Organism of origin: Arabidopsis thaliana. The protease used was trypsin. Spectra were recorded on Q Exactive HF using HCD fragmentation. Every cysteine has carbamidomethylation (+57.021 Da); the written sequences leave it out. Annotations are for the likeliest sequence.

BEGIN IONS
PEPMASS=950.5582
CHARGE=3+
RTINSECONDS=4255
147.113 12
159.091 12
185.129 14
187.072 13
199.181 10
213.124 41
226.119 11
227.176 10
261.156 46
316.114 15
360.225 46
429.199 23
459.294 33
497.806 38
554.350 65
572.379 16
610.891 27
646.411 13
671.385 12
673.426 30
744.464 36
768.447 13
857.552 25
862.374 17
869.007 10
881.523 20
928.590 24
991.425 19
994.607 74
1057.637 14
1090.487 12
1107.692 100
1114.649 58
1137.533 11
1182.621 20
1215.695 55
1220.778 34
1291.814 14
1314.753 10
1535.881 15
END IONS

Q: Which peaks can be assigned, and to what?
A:
1107.692  b(10)
994.607  b(9)
554.350  b(10)²⁺
1114.649  y(11)
1215.695  y(12)
360.225  y(3)
261.156  y(2)
497.806  b(9)²⁺
744.464  y(7)
1220.778  b(11)
459.294  y(4)
673.426  y(6)
610.891  b(11)²⁺
857.552  y(8)
928.590  y(9)
429.199  int. IAED
881.523  b(8)
572.379  y(5)
1535.881  b(14)
316.114  int. AED
1291.814  b(12)
1057.637  y(10)
185.129  int. IA
646.411  b(12)²⁺
187.072  int. GE
671.385  b(6)
147.113  y(1)
199.181  int. LL-CO
227.176  int. LL

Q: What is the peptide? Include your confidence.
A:
#1 TTQLRAPLLIIAEDVTGEALATLVVNK (probable)